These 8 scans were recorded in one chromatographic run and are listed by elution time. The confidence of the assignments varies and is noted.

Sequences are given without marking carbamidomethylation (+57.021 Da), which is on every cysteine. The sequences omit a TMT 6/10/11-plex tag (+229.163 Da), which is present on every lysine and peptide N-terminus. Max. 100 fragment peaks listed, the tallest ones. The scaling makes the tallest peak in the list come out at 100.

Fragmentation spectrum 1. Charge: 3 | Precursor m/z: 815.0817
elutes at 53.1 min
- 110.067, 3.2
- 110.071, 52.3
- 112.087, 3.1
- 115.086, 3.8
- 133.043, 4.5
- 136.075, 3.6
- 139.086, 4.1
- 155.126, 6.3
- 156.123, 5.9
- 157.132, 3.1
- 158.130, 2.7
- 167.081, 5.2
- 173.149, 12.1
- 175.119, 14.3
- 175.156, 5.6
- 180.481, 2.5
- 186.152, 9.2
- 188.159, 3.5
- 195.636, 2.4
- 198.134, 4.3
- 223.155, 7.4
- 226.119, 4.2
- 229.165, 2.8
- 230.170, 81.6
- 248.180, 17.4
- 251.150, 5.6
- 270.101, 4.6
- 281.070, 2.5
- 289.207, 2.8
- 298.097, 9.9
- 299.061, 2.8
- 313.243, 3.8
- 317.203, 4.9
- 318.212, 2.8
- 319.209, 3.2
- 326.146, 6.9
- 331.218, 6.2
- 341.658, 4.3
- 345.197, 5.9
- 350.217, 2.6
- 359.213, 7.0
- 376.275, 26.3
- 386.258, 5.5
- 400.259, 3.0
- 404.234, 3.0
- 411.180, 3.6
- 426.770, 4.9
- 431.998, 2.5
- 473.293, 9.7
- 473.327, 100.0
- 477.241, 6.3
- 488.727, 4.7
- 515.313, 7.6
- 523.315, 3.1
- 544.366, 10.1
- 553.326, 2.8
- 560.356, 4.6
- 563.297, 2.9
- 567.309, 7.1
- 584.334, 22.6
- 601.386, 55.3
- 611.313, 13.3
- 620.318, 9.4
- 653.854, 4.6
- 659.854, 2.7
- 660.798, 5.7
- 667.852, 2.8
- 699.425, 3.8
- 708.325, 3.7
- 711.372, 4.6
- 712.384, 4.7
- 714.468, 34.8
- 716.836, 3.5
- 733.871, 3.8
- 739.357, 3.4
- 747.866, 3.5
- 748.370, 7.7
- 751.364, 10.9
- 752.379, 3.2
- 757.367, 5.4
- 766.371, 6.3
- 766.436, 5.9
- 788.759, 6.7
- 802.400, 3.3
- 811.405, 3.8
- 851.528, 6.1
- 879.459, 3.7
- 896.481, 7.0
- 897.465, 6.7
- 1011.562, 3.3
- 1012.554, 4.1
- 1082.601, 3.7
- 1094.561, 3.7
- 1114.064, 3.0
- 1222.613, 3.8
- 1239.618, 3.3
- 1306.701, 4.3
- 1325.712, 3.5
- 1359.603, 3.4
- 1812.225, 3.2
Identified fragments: 376.275 = y1 +K, 473.327 = y2 +P, 544.366 = y3 +A, 601.386 = y4 +G, 714.468 = y5 +L, 851.528 = y6 +H, 1011.562 = y7 +C, 359.213 = b1 +E, 515.313 = b2 +R, 341.658 = b3++ +S(+79.97), 716.836 = b11++, 584.334 = b3-H3PO4, 896.481 = b6-H3PO4, 488.727 = b6-H2O++, 611.313 = b10-H3PO4++, 667.852 = b11-H3PO4++, 708.325 = b11-NH3++, 747.866 = b12-H3PO4++, 331.218 = a1, 223.155 = internal HL-CO, 226.119 = internal PQ, 251.150 = internal HL, 270.101 = internal CH-CO, 298.097 = internal CH, 326.146 = internal PGGN, 411.180 = internal ICH, 110.071 = imm(H), 112.087 = imm(R-NH3), 133.043 = imm(C(cam)), 230.170 = intact tag
Likeliest peptide: ERS(+79.97)PQSPGGNICHLGAPK
Assignment confidence: 0.90
Close rivals: ERSPQS(+79.97)PGGNICHLGAPK - 0.10
The doubt is over which residue is modified.
Mods: phosphorylation on S3
Molecular formula: C95[13C]8H170N29[15N]2O33PS
Calculated monoisotopic mass: 2442.2245 Da
Species: Homo sapiens
Residues the ladder does not order: P4-I11

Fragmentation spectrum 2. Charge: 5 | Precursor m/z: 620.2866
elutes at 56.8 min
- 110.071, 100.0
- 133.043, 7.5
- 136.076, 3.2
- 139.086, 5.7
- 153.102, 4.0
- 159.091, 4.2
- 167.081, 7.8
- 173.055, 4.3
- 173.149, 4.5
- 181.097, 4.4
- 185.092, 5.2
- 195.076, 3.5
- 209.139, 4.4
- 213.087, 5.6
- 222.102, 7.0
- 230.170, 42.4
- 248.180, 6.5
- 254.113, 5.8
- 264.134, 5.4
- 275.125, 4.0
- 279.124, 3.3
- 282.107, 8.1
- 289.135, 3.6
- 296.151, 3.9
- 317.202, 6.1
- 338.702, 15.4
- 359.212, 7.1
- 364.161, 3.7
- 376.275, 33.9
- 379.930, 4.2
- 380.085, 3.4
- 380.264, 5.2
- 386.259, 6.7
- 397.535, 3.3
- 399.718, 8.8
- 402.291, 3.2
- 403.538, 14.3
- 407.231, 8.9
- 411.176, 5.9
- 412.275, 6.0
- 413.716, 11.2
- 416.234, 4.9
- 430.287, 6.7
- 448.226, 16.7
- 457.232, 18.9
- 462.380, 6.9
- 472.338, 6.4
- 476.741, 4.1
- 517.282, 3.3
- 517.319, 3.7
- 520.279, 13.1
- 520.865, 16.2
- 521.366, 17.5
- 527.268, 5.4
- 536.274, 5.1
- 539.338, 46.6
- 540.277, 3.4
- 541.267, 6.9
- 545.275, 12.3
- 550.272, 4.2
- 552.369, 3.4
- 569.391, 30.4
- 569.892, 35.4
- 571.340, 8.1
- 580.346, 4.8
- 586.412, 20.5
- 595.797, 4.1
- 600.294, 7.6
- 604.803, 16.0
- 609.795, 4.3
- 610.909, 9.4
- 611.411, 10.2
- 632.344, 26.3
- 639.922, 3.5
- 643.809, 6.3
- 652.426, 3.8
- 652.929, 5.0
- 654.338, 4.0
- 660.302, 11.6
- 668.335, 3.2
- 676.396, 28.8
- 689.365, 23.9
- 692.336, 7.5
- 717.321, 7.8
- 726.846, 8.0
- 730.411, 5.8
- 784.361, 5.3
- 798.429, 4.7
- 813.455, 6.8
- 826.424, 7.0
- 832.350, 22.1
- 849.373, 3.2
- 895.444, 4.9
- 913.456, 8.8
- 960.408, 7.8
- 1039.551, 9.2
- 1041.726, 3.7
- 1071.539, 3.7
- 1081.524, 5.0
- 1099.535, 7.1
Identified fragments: 376.275 = y1 +K, 539.338 = y2 +Y, 676.396 = y3 +H, 338.702 = y3++, 813.455 = y4 +H, 407.231 = y4++, 1039.551 = y6 +PE, 520.279 = y6++, 600.294 = y7++ +C, 643.809 = y8++ +S, 692.336 = y9++ +P, 317.202 = b1 +S, 430.287 = b2 +I, 517.319 = b3 +S, 632.344 = b4 +D, 689.365 = b5 +G, 826.424 = b6 +H, 413.716 = b6++, 913.456 = b7 +S, 457.232 = b7++, 1099.535 = b8 +W, 550.272 = b8++, 668.335 = b10++ +HV, 726.846 = y10-H3PO4++, 784.361 = y11-H3PO4++, 412.275 = b2-H2O, 895.444 = b7-H2O, 448.226 = b7-H2O++, 1081.524 = b8-H2O, 541.267 = b8-H2O++, 609.795 = b9-H2O++, 402.291 = a2, 798.429 = a6, 1071.539 = a8, 167.081 = internal PS-H2O, 173.055 = internal DG, 185.092 = internal PS, 213.087 = internal PD, 275.125 = internal HH, 364.161 = internal PEH, 380.085 = internal PDS(+79.97), 411.176 = internal HSW, 110.071 = imm(H), 133.043 = imm(C(cam)), 136.076 = imm(Y), 159.091 = imm(W), 230.170 = intact tag
Likeliest peptide: SISDGHSWHVPDS(+79.97)PSCPEHHYK
Assignment confidence: 0.99
Mods: phosphorylation on S13
Molecular formula: C127[13C]8H196N35[15N]2O43PS
Calculated monoisotopic mass: 3096.3955 Da
Species: Homo sapiens
Residues the ladder does not order: H9-V10, P11-S13, P17-E18

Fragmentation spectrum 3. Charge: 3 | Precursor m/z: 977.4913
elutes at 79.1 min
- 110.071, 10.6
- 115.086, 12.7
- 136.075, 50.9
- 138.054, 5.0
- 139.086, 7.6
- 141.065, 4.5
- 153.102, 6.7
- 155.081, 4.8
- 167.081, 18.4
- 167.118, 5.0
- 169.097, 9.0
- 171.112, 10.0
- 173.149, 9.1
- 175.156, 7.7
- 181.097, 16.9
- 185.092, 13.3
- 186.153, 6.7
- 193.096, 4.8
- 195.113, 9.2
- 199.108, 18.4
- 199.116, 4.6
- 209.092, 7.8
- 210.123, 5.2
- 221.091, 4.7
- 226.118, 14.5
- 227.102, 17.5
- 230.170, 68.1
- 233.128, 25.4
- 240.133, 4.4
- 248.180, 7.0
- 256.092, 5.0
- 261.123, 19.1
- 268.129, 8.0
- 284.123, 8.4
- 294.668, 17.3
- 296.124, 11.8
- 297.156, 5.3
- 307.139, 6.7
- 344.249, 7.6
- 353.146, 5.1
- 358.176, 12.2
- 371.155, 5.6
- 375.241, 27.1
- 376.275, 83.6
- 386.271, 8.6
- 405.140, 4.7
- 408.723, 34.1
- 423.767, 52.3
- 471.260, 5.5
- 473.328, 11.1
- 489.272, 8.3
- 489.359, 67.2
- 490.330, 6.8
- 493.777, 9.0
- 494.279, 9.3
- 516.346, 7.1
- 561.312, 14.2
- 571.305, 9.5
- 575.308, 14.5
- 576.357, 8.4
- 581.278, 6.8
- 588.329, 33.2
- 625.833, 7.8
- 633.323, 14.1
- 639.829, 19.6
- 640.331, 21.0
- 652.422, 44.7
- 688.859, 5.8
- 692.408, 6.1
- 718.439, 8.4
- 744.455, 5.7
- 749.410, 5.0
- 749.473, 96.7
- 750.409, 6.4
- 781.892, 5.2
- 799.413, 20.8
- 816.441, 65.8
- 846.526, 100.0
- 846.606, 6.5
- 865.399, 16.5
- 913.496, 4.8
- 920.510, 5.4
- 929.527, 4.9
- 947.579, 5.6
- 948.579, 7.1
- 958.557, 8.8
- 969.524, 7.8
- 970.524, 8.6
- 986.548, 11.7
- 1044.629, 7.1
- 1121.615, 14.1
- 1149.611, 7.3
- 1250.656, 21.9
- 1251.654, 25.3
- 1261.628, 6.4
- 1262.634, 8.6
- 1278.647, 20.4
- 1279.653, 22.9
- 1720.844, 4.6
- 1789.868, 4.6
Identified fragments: 376.275 = y1 +K, 489.359 = y2 +L, 652.422 = y3 +Y, 749.473 = y4 +P, 375.241 = y4++, 846.526 = y5 +P, 423.767 = y5++, 947.579 = y6 +T, 1044.629 = y7 +P, 386.271 = b1 +R, 588.329 = b3 +SD, 294.668 = b3++, 816.441 = b5 +LD, 408.723 = b5++, 929.527 = b6 +L, 986.548 = b7 +G, 493.777 = b7++, 1149.611 = b8 +Y, 575.308 = b8++, 1278.647 = b9 +E, 639.829 = b9++, 633.323 = y9-NH3++, 571.305 = b3-NH3, 799.413 = b5-NH3, 969.524 = b7-NH3, 1261.628 = b9-NH3, 958.557 = a7, 1121.615 = a8, 1250.656 = a9, 167.118 = internal PP-CO, 171.112 = internal LG, 181.097 = internal PT-H2O, 193.096 = internal GY-CO, 195.113 = internal PP, 199.108 = internal PT, 209.092 = internal EP-H2O, 221.091 = internal GY, 227.102 = internal EP, 233.128 = internal PY-CO, 261.123 = internal PY, 284.123 = internal PEG, 358.176 = internal PPY, 371.155 = internal PEGS, 471.260 = internal PPYL, 136.075 = imm(Y), 230.170 = intact tag, 494.279 = b7++ iso1, 640.331 = b9++ iso1, 970.524 = b7-NH3 iso1, 1251.654 = a9 iso1, 1262.634 = b9-NH3 iso1, 1279.653 = b9 iso1
Likeliest peptide: RSDLDLGYEPEGSAS(+79.97)PTPPYLK
Assignment confidence: 0.70
Close rivals: RSDLDLGYEPEGS(+79.97)ASPTPPYLK - 0.25
The doubt is over which residue is modified.
Species: Homo sapiens

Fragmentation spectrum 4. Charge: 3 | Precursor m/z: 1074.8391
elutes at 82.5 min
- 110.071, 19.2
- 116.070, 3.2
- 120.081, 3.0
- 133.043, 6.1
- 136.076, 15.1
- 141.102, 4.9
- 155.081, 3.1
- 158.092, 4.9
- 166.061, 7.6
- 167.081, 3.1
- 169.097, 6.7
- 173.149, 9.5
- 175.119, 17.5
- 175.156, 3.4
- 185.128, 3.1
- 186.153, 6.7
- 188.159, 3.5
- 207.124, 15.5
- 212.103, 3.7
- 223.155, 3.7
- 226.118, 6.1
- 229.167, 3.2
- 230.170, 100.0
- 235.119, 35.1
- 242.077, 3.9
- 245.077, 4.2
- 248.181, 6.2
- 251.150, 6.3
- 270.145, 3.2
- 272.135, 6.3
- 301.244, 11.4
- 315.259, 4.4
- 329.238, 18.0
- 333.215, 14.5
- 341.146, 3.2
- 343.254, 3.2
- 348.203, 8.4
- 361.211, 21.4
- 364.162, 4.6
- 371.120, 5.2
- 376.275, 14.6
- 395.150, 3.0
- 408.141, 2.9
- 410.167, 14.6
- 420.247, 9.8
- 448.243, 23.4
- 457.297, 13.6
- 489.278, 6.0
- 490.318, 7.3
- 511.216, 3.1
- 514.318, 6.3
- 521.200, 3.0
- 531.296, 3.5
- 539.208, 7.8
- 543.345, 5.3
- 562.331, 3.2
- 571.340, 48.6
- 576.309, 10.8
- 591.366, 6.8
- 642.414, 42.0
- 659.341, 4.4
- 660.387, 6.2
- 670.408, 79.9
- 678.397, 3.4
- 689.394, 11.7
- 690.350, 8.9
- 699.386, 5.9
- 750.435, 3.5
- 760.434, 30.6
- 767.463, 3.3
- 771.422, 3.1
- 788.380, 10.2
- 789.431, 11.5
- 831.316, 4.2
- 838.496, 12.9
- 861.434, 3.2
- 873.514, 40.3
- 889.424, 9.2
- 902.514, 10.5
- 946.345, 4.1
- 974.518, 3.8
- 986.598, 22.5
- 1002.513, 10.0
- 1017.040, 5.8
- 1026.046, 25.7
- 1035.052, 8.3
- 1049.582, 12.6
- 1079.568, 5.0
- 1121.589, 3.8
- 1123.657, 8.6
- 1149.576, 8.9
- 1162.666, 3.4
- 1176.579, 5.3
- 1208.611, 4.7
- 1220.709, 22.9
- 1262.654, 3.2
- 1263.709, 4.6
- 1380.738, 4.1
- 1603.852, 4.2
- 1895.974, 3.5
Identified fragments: 175.119 = y1 +R, 489.278 = y4 +SLN, 576.309 = y5 +S, 689.394 = y6 +L, 760.434 = y7 +A, 873.514 = y8 +I, 986.598 = y9 +L, 1123.657 = y10 +H, 562.331 = y10++, 1220.709 = y11 +P, 1380.738 = y12 +C, 329.238 = b1 +V, 457.297 = b2 +Q, 514.318 = b3 +G, 571.340 = b4 +G, 670.408 = b5 +V, 767.463 = b6 +P, 838.496 = b7 +A, 158.092 = y1-NH3, 272.135 = y2-NH3, 750.435 = b6-NH3, 1079.568 = b10-H3PO4, 1208.611 = b11-H3PO4, 301.244 = a1, 543.345 = a4, 642.414 = a5, 226.118 = internal PAG, 348.203 = internal PHL, 395.150 = internal CPH, 408.141 = internal DEY, 110.071 = imm(H), 133.043 = imm(C(cam)), 136.076 = imm(Y), 230.170 = intact tag
Likeliest peptide: VQGGVPAGS(+79.97)DEYEDECPHLIALSSLNR
Assignment confidence: 0.95
Mods: phosphorylation on S9
Molecular formula: C131[13C]4H214N36[15N]O50PS
Calculated monoisotopic mass: 3221.4903 Da
Species: Homo sapiens
Residues the ladder does not order: G8-E15, S24-N26

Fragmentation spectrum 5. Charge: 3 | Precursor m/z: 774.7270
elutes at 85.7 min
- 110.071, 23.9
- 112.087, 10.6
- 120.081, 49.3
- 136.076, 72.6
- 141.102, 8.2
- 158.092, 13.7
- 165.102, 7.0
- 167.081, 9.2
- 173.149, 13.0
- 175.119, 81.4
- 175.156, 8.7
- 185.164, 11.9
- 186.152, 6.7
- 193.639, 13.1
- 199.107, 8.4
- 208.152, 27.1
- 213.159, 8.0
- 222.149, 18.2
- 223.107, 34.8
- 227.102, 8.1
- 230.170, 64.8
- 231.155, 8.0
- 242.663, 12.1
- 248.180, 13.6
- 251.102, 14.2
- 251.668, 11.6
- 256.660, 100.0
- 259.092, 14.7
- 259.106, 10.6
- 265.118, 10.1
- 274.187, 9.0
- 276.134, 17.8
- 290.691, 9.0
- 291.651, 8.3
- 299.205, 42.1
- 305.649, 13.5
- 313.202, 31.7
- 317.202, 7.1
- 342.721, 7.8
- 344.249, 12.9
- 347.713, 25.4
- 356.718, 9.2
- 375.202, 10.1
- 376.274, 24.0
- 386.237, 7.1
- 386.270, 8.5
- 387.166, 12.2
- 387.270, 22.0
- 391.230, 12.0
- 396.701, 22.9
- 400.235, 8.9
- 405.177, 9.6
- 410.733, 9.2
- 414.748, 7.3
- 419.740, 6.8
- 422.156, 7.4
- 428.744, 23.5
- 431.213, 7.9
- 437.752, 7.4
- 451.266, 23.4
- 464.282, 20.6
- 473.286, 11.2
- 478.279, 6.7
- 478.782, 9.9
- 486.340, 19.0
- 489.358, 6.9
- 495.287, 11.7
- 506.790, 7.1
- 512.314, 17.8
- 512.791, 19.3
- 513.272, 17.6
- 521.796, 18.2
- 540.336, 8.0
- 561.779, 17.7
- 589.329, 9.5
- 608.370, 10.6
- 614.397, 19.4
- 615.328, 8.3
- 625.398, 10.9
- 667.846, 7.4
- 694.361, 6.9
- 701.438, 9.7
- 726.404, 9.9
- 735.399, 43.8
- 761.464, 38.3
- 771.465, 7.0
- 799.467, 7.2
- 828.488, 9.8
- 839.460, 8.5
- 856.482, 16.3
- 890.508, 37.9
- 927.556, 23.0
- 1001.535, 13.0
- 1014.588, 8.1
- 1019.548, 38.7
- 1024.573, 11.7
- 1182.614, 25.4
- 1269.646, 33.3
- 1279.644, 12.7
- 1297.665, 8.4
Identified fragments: 175.119 = y1 +R, 274.187 = y2 +V, 387.270 = y3 +L, 486.340 = y4 +V, 614.397 = y5 +Q, 761.464 = y6 +F, 890.508 = y7 +E, 1019.548 = y8 +E, 1182.614 = y9 +Y, 1269.646 = y10 +S, 386.270 = b1 +R, 193.639 = b1++, 222.149 = b2++ +G, 305.649 = b3++ +S(+79.97), 158.092 = y1-NH3, 1001.535 = y8-H2O, 512.314 = b3-H3PO4, 256.660 = b3-H3PO4++, 625.398 = b4-H3PO4, 313.202 = b4-H3PO4++, 356.718 = b5-H3PO4++, 396.701 = b5-H2O++, 799.467 = b6-H3PO4, 400.235 = b6-H3PO4++, 856.482 = b7-H3PO4, 428.744 = b7-H3PO4++, 478.279 = b8-H3PO4++, 521.796 = b9-H3PO4++, 561.779 = b9-H2O++, 667.846 = b11-H3PO4++, 185.164 = internal VL-CO, 213.159 = internal VL, 223.107 = internal SY-CO, 251.102 = internal SY, 259.092 = internal EE, 276.134 = internal FQ, 375.202 = internal FQV, 387.166 = internal EFQ-H2O, 405.177 = internal EFQ, 422.156 = internal YEE, 112.087 = imm(R-NH3), 120.081 = imm(F), 136.076 = imm(Y), 230.170 = intact tag
Likeliest peptide: RGS(+79.97)ISSGVSYEEFQVLVR
Assignment confidence: 0.99
Mods: phosphorylation on S3
Molecular formula: C96[13C]4H162N26[15N]O34P
Calculated monoisotopic mass: 2321.1620 Da
Species: Homo sapiens
Residues the ladder does not order: I4-V8

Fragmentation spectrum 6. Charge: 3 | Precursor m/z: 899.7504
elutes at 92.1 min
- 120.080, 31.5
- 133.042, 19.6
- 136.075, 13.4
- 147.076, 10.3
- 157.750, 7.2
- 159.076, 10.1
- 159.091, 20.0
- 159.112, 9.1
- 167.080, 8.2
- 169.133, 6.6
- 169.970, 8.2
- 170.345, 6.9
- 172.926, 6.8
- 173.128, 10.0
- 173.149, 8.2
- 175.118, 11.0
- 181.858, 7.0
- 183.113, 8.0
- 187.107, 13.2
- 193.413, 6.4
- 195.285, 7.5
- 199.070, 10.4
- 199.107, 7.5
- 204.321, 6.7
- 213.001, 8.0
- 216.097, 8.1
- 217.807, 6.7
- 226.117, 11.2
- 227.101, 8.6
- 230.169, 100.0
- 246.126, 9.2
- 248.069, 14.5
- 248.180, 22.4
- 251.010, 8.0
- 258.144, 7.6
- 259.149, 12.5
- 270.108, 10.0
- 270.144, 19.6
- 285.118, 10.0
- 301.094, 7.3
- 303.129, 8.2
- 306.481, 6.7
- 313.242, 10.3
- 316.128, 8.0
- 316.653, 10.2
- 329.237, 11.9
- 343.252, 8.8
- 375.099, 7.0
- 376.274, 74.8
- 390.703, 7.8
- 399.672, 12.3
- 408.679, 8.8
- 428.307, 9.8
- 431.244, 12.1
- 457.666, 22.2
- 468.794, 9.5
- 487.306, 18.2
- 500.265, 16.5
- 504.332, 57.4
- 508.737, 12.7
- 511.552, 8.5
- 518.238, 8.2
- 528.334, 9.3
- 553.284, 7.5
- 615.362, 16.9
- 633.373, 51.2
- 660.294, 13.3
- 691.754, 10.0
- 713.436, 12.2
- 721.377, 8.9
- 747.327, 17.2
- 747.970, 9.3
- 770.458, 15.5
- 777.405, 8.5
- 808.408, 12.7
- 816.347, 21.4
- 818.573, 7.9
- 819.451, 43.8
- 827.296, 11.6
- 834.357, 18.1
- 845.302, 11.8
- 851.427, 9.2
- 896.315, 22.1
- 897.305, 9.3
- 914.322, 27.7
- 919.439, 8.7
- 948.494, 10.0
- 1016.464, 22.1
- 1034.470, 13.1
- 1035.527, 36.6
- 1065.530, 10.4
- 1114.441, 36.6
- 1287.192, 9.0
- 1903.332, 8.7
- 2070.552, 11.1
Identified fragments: 376.274 = y1 +K, 504.332 = y2 +Q, 633.373 = y3 +E, 819.451 = y4 +W, 948.494 = y5 +E, 1035.527 = y6 +S, 431.244 = b2 +SN, 845.302 = b5 +S(+79.97)CS, 487.306 = y2-NH3, 615.362 = y3-H2O, 500.265 = b3-H3PO4, 660.294 = b4-H3PO4, 747.327 = b5-H3PO4, 827.296 = b5-H2O, 834.357 = b6-H3PO4, 914.322 = b6-H2O, 1034.470 = b8-H3PO4, 1114.441 = b8-H2O, 258.144 = internal SVA, 133.042 = imm(C(cam)), 159.091 = imm(W), 230.169 = intact tag
Likeliest peptide: SNS(+79.97)CSSISVASCISEWEQK
Assignment confidence: 0.95
Mods: phosphorylation on S3
Molecular formula: C103[13C]8H180N27[15N]2O42PS2
Calculated monoisotopic mass: 2696.2229 Da
Species: Homo sapiens
Residues the ladder does not order: S1-N2, S3-S5, S6-I13

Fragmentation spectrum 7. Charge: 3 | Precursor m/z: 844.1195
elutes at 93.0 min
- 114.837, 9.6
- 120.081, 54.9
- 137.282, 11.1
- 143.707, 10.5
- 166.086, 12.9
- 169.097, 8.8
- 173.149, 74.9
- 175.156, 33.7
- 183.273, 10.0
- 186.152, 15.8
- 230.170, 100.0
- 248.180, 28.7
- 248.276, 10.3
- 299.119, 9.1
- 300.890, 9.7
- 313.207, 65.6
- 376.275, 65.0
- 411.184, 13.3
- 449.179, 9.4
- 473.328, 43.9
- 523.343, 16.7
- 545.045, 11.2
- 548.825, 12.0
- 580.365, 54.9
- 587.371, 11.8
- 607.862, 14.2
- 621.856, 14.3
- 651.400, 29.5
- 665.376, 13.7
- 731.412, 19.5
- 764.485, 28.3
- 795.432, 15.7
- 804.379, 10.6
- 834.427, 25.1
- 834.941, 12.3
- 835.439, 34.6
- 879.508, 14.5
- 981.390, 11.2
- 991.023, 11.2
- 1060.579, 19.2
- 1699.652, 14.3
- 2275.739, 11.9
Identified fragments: 376.275 = y1 +K, 523.343 = y2 +F, 580.365 = y3 +G, 651.400 = y4 +A, 764.485 = y5 +L, 879.508 = y6 +D, 1060.579 = y15++, 411.184 = b1 +T(+79.97), 548.825 = b6-H3PO4++, 834.941 = b11-H3PO4++, 120.081 = imm(F), 230.170 = intact tag
Likeliest peptide: T(+79.97)PKEEAQSLEDLAGFK
Assignment confidence: 0.99
Mods: phosphorylation on T1
Molecular formula: C101[13C]12H184N22[15N]3O37P
Calculated monoisotopic mass: 2529.3336 Da
Species: Homo sapiens
Residues the ladder does not order: P2-E10

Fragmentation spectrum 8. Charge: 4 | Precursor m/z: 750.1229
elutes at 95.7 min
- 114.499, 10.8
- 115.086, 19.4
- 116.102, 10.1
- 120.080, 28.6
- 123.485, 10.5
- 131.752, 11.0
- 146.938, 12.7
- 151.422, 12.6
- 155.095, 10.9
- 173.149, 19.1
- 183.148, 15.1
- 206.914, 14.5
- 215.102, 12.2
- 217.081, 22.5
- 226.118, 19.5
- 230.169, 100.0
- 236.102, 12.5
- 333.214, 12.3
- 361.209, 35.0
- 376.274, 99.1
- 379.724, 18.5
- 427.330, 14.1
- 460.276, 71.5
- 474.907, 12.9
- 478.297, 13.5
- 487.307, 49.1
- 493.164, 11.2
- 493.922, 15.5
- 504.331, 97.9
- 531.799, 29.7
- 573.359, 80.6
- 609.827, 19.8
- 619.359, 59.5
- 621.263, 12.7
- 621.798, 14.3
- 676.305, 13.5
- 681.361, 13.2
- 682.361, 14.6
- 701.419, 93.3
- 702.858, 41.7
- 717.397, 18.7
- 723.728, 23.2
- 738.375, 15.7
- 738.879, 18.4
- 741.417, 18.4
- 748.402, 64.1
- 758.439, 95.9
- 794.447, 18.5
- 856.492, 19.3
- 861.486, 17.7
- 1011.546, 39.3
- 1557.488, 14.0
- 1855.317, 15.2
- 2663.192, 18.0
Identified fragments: 376.274 = y1 +K, 504.331 = y2 +Q, 619.359 = y3 +D, 748.402 = y4 +E, 861.486 = y5 +L, 361.209 = b1 +M, 460.276 = b2 +V, 573.359 = b3 +I, 701.419 = b4 +Q, 758.439 = b5 +G, 487.307 = y2-NH3, 741.417 = b5-NH3, 1011.546 = b8-H3PO4, 333.214 = a1, 215.102 = internal DV, 217.081 = internal TD, 226.118 = internal PQ, 230.169 = intact tag
Likeliest peptide: MVIQGPSS(+79.97)PQGEAMVTDVLEDQK
Assignment confidence: 0.70
Close rivals: MVIQGPS(+79.97)SPQGEAMVTDVLEDQK - 0.25
The doubt is over which residue is modified.
Species: Homo sapiens

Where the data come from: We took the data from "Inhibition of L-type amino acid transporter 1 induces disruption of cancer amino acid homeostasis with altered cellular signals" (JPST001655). The sample derives from Homo sapiens. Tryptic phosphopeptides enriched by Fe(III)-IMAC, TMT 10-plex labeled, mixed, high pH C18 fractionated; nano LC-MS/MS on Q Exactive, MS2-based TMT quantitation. Recorded for this sample: material: biliary tract cancer cells; strain: KKU-100; time: 15 min; extract: Fe(III)-IMAC phosphopeptide enrichment. Cleavage enzyme: trypsin. The spectra were recorded on Q Exactive.